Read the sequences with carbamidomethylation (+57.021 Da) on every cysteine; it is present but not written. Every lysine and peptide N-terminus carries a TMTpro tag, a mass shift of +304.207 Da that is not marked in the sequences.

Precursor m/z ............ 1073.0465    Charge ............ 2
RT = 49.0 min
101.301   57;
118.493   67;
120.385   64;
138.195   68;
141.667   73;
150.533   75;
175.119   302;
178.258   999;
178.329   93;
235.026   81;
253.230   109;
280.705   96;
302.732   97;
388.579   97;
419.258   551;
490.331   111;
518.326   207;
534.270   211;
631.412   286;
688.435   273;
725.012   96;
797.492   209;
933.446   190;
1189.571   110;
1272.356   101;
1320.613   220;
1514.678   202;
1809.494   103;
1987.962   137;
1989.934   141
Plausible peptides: {"NVLGHMQQGGSPTPFDR": "very strong"}
Calculated monoisotopic mass: 2144.0758 Da; Error: +1.3 ppm; Bonds covered: 9 of 16; Protein: ATP-dependent 6-phosphofructokinase, muscle type (Pfkm, P47857); Organism: Mus musculus; Observed mass: 2144.078 Da; Residues the ladder does not order: G9-T13, P14-D16
Interpreted peaks: y1 (175.119), y4 (534.270), y9 (933.446), y11 (1189.571), y12 (1320.613), y14 (1514.678), b1 (419.258), b2 (518.326), b3 (631.412), b4 (688.435), a2 (490.331)

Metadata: The sample was taken from Mus musculus. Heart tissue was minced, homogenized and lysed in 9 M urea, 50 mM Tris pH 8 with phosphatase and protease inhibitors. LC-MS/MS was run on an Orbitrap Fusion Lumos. Sample conditions: material: heart. Cleavage enzyme: trypsin. These are HCD spectra acquired on Orbitrap Fusion Lumos.